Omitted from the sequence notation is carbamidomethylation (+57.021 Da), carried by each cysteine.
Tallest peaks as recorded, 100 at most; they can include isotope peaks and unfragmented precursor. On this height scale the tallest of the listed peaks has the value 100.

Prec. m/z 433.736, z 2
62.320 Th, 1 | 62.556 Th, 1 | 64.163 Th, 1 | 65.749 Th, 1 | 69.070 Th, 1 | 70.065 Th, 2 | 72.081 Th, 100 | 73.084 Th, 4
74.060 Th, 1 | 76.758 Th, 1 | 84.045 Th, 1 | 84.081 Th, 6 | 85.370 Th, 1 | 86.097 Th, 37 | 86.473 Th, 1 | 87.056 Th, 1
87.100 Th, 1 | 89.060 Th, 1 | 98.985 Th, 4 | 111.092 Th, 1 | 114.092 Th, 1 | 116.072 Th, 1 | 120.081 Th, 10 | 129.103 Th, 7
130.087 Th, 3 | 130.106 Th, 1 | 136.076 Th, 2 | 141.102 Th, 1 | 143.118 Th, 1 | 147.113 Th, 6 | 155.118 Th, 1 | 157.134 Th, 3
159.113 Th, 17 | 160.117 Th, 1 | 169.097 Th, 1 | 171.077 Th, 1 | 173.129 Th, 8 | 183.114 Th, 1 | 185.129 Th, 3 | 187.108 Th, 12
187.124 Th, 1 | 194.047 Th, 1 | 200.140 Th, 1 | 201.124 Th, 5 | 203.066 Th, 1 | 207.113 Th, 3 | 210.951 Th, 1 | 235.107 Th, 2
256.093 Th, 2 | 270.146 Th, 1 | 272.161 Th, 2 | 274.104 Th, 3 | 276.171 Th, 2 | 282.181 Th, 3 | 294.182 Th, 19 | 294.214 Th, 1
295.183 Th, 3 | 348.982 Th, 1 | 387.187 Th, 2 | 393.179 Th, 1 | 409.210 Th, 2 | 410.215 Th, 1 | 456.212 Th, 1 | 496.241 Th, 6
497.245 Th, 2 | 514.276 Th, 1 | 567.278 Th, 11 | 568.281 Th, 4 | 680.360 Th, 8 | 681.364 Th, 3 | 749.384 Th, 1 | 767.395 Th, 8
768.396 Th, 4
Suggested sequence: VSLASDFK (99%)
Molecular formula: C39H63N9O13
Monoisotopic mass: 865.4545 Da
Intensity explained: 90%
Order not shown by the fragments: none
Fragment assignments: imm. V at 72.081 | imm. V 13C at 73.084 | imm. K-NH3 at 84.081 | imm. L/I at 86.097 | imm. L/I 13C at 87.100 | imm. F at 120.081 | y1-H2O at 129.103 | y1-NH3 at 130.087 | y1-H2O 13C at 130.106 | y1 at 147.113 | internal LA-CO at 157.134 | a2 at 159.113 | a2 13C at 160.117 | b2-H2O at 169.097 | internal SL-CO at 173.129 | internal SL-H2O at 183.114 | internal LA at 185.129 | b2 at 187.108 | internal SL at 201.124 | internal SD at 203.066 | internal ASD-H2O at 256.093 | internal SLA at 272.161 | internal ASD at 274.104 | y2-H2O at 276.171 | b3-H2O at 282.181 | y2 at 294.182 | y2 13C at 295.183 | internal LASD at 387.187 | y3 at 409.210 | y3 13C at 410.215 | y4 at 496.241 | y4 13C at 497.245 | y5 at 567.278 | y5 13C at 568.281 | y6 at 680.360 | y6 13C at 681.364 | y7-H2O at 749.384 | y7 at 767.395 | y7 13C at 768.396

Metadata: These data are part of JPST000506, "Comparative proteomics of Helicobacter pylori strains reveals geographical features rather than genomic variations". enzyme=trypsin.